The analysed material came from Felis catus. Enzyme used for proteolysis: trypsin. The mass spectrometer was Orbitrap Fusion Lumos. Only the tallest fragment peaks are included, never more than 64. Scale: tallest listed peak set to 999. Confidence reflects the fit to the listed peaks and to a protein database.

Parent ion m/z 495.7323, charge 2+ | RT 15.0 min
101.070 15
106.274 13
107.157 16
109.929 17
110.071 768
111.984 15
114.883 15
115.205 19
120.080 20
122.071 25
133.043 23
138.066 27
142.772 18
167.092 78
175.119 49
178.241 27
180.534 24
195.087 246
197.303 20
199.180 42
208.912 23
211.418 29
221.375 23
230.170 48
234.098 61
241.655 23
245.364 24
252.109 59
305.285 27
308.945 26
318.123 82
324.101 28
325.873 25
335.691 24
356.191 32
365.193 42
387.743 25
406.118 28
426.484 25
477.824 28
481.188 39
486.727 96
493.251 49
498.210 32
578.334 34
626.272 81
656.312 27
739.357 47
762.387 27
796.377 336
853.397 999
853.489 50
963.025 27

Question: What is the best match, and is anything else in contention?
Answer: HGGLQYC[Carbamidomethyl]R 99%

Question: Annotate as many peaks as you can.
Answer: 175.119 = y1 | 498.210 = y3 | 626.272 = y4 | 739.357 = y5 | 796.377 = y6 | 853.397 = y7 | 195.087 = b2 | 252.109 = b3 | 365.193 = b4 | 493.251 = b5 | 656.312 = b6 | 318.123 = y2-NH3 | 481.188 = y3-NH3 | 234.098 = b3-H2O | 167.092 = a2 | 486.727 = precursor-H2O++ | 324.101 = YC[Carbamidomethyl] internal | 356.191 = GGLQ internal | 101.070 = Q immonium | 110.071 = H immonium | 133.043 = C(cam) immonium

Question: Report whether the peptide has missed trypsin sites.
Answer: No site was missed.